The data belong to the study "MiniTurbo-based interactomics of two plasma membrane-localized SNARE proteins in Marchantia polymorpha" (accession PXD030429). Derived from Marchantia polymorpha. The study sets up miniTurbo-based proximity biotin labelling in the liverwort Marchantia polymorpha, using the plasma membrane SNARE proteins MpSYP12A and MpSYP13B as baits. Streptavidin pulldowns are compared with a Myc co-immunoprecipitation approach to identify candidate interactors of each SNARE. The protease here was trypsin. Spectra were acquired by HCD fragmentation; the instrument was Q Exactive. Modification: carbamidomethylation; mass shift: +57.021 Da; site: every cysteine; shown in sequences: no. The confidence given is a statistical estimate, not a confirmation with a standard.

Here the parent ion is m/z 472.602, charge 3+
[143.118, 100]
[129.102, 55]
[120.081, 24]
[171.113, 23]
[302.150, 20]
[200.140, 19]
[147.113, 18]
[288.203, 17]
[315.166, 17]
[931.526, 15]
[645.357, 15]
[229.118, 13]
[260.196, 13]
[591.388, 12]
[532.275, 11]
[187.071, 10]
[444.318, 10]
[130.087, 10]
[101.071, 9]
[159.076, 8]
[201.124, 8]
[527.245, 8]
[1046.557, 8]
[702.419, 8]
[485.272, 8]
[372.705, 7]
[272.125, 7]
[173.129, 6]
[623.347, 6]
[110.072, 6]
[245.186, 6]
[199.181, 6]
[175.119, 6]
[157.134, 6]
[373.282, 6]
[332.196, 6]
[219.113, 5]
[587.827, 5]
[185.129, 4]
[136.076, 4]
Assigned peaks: 101.071 is immonium Q, 120.081 is immonium F, 129.102 is y1-H2O+, 130.087 is y1-NH3+, 143.118 is a2+, 147.113 is y1+, 157.134 is internal LA-CO, 171.113 is b2+, 185.129 is internal LA, 200.140 is internal AK, 219.113 is internal FA, 260.196 is y2+, 315.166 is internal AKD, 332.196 is internal FAL, 373.282 is y3+, 444.318 is y4+, 485.272 is b5+, 587.827 is y10++, 591.388 is y5+, 623.347 is y11++, 702.419 is y6-NH3+, 931.526 is y8+, 1046.557 is y9+
Potential peptides:
1) GLAKDPDQFALLK, 99%
Modifications: none
Monoisotopic mass: 1414.7820 Da
Backbone bonds with an ion: 9 of 12
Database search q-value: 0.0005
Protein match: Chlorophyll a-b binding protein, chloroplastic (AXG93_3036s1330, A0A176WA68)
Position in protein: 220-232
Protein's organism: Marchantia polymorpha
Measured neutral mass: 1414.784 Da
Termini: one end was not made by the enzyme
Order taken from the database: G1-L2, P6-Q8